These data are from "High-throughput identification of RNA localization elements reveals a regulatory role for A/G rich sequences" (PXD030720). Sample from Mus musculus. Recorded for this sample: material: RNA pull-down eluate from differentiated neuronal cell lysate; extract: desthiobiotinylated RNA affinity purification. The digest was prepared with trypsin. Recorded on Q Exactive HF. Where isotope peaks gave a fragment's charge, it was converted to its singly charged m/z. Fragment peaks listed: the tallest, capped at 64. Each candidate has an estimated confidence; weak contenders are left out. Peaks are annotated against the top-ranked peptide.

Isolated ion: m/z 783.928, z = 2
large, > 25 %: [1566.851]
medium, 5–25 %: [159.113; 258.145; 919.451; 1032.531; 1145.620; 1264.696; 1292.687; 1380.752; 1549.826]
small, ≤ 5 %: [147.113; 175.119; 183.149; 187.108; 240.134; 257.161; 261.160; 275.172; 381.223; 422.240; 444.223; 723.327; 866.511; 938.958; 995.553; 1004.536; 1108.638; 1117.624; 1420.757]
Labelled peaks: y1 +K (147.11), y2 +Q (275.17), y3 +F (422.24), y8 (995.55), y9 +I (1108.64), y12 +GNT (1380.75), b2 +SV (187.11), b7 (723.33), b9 +PV (919.45), b10 +I (1032.53), b11 +L (1145.62), b12 +F (1292.69), b13 +Q (1420.76), y2-H2O (257.16), y2-NH3 (258.15), a2 (159.11), a10 (1004.54), a11 (1117.62), a12 (1264.70), prec (1566.85), internal LF (261.16)
Call: SVGNTIEPVILFQK + a sodium ion in place of a proton (+21.982 Da) (site open)
Estimated confidence: high
Competing matches: none found
Protein: Microtubule-associated protein 1B (Map1b, P14873) | Protein's organism: Mus musculus | Observed mass: 1565.841 Da